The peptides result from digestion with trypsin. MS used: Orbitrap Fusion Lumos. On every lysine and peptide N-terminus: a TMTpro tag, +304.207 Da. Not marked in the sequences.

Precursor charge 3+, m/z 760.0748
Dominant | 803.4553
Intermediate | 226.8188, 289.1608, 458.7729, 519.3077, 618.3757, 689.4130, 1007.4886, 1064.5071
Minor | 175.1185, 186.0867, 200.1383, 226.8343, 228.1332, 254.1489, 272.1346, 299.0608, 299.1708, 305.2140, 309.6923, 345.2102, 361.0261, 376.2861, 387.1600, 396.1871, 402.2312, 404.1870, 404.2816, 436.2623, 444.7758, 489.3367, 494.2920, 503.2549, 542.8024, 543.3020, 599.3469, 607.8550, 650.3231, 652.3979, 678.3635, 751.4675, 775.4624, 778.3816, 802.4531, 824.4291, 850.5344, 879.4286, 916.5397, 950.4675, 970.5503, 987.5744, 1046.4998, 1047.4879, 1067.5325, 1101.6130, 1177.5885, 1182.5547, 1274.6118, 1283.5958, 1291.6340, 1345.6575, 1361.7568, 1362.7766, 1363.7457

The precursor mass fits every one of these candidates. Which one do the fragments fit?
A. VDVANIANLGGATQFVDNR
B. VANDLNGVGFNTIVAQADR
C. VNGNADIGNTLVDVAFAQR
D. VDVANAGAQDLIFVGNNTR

A, namely VDVANIANLGGATQFVDNR. For the b and y ions, the match counts are 20 for A, 2 for B, 2 for C and 6 for D.

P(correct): 0.99
Peaks accounted for: 175.1185: y(1), 186.0867: int. AN, 200.1383: int. NI-CO, 228.1332: int. NI, 272.1346: y(2)-NH3, 289.1608: y(2), 299.1708: int. ANI, 305.2140: whole tag, 376.2861: a(1), 387.1600: y(3)-NH3, 404.1870: y(3), 404.2816: b(1), 503.2549: y(4), 519.3077: b(2), 618.3757: b(3), 650.3231: y(5), 689.4130: b(4), 775.4624: a(5), 778.3816: y(6), 803.4553: b(5), 879.4286: y(7), 916.5397: b(6), 950.4675: y(8), 970.5503: b(7)-NH3, 987.5744: b(7), 1007.4886: y(9), 1046.4998: y(10)-H2O, 1047.4879: y(10)-NH3, 1064.5071: y(10), 1101.6130: b(8), 1177.5885: y(11), 1274.6118: y(12)-NH3, 1291.6340: y(12)